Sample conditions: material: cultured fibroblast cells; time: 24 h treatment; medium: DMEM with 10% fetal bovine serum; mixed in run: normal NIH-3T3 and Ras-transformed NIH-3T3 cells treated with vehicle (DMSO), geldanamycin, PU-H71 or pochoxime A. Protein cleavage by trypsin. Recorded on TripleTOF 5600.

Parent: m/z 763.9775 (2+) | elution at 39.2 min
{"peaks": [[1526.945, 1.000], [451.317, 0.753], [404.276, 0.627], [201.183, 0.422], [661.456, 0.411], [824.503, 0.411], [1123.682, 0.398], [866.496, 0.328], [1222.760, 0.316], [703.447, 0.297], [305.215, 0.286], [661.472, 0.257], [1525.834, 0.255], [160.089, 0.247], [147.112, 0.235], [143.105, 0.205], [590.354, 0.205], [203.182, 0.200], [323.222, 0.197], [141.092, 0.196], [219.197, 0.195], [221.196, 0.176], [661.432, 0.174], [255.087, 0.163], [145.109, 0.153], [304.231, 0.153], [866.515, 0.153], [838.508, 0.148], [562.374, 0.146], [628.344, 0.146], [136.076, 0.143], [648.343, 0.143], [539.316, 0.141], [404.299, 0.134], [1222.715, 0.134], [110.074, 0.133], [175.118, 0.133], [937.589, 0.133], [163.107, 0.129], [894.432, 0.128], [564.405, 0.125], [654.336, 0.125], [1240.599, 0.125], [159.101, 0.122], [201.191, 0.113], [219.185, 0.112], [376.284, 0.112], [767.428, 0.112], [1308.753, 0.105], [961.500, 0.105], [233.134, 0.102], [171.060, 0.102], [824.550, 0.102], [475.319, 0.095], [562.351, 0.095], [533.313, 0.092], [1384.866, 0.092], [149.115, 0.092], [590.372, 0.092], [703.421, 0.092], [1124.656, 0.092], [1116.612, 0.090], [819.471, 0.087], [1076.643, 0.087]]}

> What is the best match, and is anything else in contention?
(itraq8)-VWIYPIK(itraq8) (99%)

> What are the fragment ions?
451.317 = y(1)+ +K(itraq8), 564.405 = y(2)+ +I, 661.456 = y(3)+ +P, 824.503 = y(4)+ +Y, 937.589 = y(5)+ +I, 1123.682 = y(6)+ +W, 562.351 = y(6)++, 404.276 = b(1)+ +(itraq8)-V, 590.354 = b(2)+ +W, 703.447 = b(3)+ +I, 866.515 = b(4)+ +Y, 1076.643 = b(6)+ +PI, 376.284 = a(1)+, 562.374 = a(2)+, 838.508 = a(4)+, 1526.945 = prec+, 136.076 = immonium Y